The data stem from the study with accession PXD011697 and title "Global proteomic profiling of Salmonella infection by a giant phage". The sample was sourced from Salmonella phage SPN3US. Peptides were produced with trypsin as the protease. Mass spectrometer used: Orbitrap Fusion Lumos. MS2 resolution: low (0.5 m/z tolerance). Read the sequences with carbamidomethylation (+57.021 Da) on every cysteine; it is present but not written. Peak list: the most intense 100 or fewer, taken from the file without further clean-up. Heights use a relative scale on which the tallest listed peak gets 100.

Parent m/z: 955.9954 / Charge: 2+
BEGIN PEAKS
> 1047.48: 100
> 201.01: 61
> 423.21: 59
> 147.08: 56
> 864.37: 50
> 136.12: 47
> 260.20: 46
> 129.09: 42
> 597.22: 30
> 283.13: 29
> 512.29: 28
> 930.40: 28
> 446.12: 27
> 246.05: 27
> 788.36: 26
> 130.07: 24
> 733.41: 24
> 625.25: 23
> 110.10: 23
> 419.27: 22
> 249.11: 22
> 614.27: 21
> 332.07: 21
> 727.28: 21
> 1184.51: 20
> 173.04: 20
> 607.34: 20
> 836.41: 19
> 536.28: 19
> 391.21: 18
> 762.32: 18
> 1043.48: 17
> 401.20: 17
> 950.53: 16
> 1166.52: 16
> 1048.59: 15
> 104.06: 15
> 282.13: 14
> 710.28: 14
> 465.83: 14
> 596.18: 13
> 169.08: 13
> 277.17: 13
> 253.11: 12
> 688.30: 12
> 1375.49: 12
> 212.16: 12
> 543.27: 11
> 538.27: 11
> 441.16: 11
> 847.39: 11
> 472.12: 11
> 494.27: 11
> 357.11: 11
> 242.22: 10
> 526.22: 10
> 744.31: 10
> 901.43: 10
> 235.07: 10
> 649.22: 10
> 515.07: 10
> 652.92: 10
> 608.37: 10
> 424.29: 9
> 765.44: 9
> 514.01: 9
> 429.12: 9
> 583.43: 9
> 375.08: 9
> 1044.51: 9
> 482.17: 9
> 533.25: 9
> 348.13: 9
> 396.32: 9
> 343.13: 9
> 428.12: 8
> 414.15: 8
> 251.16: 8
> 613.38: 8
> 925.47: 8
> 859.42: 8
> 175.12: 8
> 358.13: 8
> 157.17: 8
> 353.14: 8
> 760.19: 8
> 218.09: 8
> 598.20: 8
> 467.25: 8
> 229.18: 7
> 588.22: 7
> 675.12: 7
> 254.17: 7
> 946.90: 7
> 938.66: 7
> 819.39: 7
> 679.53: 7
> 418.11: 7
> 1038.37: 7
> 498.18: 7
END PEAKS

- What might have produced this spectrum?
  AEMNPALHPGQSAAIYLK (very strong)

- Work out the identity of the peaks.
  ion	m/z
y10+	1047.48
b2+	201.01
y3+	423.21
y1+	147.08
b8+	864.37
imm Y	136.12
y2+	260.20
y1-H2O+	129.09
b6-NH3+	597.22
b4+	446.12
y14++	733.41
imm H	110.10
b6+	614.27
b3+	332.07
b7+	727.28
y11+	1184.51
a2+	173.04
y5+	607.34
a8+	836.41
y4+	536.28
y9+	950.53
y10+ 13C	1048.59
imm M	104.06
b7-NH3+	710.28
b6-H2O+	596.18
b5+	543.27
y2-H2O+	242.22
b5-NH3+	526.22
y5+ 13C	608.37
y3+ 13C	424.29
y7+	765.44
b4-NH3+	429.12
b4-H2O+	428.12
b6-NH3+ 13C	598.20
p-H2O++	946.90
a4+	418.11